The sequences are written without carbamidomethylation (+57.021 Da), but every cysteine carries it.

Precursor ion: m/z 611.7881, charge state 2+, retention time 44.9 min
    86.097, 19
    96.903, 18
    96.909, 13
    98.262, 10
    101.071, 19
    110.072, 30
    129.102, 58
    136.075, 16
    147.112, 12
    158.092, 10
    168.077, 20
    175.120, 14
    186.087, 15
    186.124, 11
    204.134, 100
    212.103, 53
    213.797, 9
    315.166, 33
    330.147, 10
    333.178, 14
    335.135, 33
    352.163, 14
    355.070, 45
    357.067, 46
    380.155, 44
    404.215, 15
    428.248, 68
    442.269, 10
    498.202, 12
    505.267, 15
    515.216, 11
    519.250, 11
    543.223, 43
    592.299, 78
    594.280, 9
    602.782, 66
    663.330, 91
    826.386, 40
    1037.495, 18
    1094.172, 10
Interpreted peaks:
m/z 101.071: a1
m/z 129.102: y1-H2O
m/z 136.075: immonium Y
m/z 147.112: y1
m/z 158.092: a2
m/z 168.077: b2-H2O
m/z 186.087: b2
m/z 186.124: y2-H2O
m/z 204.134: y2
m/z 212.103: internal-PN
m/z 315.166: y3-H2O
m/z 333.178: y3
m/z 380.155: b4-NH3
m/z 404.215: y4
m/z 505.267: y5
m/z 519.250: y10^2+
m/z 543.223: b5-NH3
m/z 592.299: y6
m/z 602.782: p-H2O^2+
m/z 663.330: y7
m/z 826.386: y8
m/z 1037.495: y10
Hits:
- QGPNYASTAEGK	very high, 99%
Formula: C51H79N15O20; Precursor mass error: -0.8 ppm; Intensity explained: 67%; Precursor neutral mass: 1221.562 Da; Cleavage: one end was not made by the enzyme; Order not fixed by the main ion series: Q1-G2, P3-N4

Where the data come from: Conditions of this sample: organism: cyanobacterial consortium (Candidatus Phormidium alkaliphilum with heterotrophic bacteria); material: cell pellet; treatment: 13C-bicarbonate (2% 13C); setting: stirred photobioreactor, 16:8 h light:dark. The protease used was trypsin. Spectra were acquired by HCD fragmentation; the instrument was Q Exactive.